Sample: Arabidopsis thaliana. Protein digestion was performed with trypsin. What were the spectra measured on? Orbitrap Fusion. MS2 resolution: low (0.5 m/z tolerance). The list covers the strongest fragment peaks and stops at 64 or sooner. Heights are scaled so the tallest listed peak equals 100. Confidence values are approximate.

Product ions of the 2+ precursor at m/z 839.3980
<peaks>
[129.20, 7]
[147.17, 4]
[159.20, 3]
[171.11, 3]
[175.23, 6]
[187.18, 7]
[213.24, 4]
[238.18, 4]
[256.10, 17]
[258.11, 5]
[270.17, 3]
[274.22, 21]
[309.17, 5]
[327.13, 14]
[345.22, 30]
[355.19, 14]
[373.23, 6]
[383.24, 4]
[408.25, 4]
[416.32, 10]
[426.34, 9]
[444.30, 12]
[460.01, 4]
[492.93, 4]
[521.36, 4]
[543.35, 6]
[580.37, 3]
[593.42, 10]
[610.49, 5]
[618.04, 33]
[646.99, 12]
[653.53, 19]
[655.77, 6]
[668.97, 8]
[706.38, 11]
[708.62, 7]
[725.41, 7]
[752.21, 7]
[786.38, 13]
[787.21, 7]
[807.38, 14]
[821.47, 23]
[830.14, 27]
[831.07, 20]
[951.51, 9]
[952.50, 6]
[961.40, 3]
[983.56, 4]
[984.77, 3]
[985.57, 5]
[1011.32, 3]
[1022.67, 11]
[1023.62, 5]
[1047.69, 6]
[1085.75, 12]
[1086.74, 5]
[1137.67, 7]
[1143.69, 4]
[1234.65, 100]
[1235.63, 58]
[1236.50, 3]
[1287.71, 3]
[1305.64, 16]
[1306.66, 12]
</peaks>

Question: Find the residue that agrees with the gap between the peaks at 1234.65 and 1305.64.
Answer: The match is alanine (A): gap 70.99, residue mass 71.04.

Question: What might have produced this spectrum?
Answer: VSSVAPDASTSGTEDVR
Probability: 99%
Other contenders: none

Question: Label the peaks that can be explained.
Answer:
a2+ 159.20
y1+ 175.23
b2+ 187.18
b3-H2O+ 256.10
b3+ or y2+ 274.22
a4+ 345.22
b4-H2O+ 355.19
b4+ 373.23
a5+ 416.32
b5-H2O+ 426.34
b5+ 444.30
y12++ 618.04
y13++ 653.53
y9+ 951.51
y9+ iso1 952.50
y10+ 1022.67
y10+ iso1 1023.62
y11+ 1137.67
y12+ 1234.65
y12+ iso1 1235.63
y13-H2O+ 1287.71
y13+ 1305.64
y13+ iso1 1306.66

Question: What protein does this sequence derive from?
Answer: MAP3K epsilon protein kinase 1 (M3KE1, Q9LJD8), residues 853 to 869; it is shared, with other genes numbering 3.

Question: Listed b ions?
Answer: b2, b4 and b5.

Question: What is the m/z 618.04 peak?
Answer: m/z 618.04, ion y12++, the last 12 residues (PDASTSGTEDVR), charge 2+.

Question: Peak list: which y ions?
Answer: y1, y9, y10, y11, y12 and y13.